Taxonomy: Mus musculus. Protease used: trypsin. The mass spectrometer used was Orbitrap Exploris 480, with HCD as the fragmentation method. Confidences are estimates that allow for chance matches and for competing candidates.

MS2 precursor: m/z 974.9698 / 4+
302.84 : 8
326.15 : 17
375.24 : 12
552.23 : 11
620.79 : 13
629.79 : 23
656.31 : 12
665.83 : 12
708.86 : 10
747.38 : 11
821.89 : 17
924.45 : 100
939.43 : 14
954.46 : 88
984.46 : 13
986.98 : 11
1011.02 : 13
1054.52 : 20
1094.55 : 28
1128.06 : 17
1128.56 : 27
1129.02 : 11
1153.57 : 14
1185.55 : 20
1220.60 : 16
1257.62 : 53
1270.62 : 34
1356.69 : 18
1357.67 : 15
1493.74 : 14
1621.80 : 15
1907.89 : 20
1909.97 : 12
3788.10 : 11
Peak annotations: {"375.24": "y3 +SLR", "924.45": "y8", "1094.55": "y10 +GI", "1257.62": "y11 +Y", "1356.69": "y12 +V", "1493.74": "y13 +H", "747.38": "y13²⁺", "1907.89": "y17", "954.46": "y17²⁺", "1011.02": "y18²⁺ +L", "1054.52": "y19²⁺ +S", "1128.06": "y20²⁺ +F", "1185.55": "y21²⁺ +D", "1270.62": "y23²⁺ +GL", "326.15": "b3 +THS", "656.31": "b6 +DSK", "629.79": "b12²⁺", "821.89": "b16²⁺", "620.79": "b12-H2O²⁺", "986.98": "b19-NH3²⁺", "1129.02": "b22-H2O²⁺", "552.23": "int PGMEH", "1128.56": "y20²⁺ iso1"}
Plausible peptides:
1. THSDSKPYGPTSVGLDFSLPGMEHVYGIPEHADSLR | high, 90%
Modified residues: none
Precursor mass error: +0.7 ppm
Organism: Mus musculus
Measured neutral mass: 3895.850 Da